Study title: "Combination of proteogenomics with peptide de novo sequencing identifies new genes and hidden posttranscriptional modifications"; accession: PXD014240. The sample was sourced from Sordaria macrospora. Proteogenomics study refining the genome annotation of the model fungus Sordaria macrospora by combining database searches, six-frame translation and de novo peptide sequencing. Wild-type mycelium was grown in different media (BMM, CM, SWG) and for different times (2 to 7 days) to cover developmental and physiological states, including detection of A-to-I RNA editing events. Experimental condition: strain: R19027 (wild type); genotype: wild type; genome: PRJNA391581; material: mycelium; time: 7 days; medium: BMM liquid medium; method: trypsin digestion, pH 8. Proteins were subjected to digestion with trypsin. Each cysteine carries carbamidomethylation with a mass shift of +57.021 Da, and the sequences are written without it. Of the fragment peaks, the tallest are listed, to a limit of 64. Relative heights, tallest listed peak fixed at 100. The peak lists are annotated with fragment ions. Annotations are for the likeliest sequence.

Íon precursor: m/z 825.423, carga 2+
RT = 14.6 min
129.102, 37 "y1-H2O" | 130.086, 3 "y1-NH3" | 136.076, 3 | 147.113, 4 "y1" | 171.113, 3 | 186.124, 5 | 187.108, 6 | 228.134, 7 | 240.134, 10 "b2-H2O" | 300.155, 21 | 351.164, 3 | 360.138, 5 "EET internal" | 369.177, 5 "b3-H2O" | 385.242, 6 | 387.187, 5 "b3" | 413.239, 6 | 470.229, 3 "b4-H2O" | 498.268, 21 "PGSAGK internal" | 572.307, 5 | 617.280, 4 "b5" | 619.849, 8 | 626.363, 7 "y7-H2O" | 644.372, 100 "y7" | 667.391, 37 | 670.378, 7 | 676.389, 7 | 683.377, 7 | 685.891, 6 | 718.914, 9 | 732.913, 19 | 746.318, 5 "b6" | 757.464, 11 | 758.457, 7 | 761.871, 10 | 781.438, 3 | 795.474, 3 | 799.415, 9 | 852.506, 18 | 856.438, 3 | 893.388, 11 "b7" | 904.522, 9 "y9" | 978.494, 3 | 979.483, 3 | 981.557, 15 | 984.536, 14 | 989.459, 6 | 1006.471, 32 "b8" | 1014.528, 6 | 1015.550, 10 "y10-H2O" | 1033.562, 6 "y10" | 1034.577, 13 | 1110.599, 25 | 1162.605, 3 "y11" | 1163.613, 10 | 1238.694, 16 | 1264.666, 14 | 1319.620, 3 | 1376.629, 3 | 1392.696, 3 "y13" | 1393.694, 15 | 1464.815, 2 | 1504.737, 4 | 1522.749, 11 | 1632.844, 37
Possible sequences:
#1 KEETEEFIPGSAGKK - confident
Elemental formula: C72H116N18O26 | Calculated mass: 1648.8308 Da | Explained intensity: 40% | Backbone bonds with an ion: 8 of 14 | Protein match: Hyaluronan/mRNA-binding protein domain-containing protein (SMACR_05296, A0A8S8ZNC7) | Location: 222-236 | Organism: Sordaria macrospora | Stretches of unproven order: K1-E2, P9-K14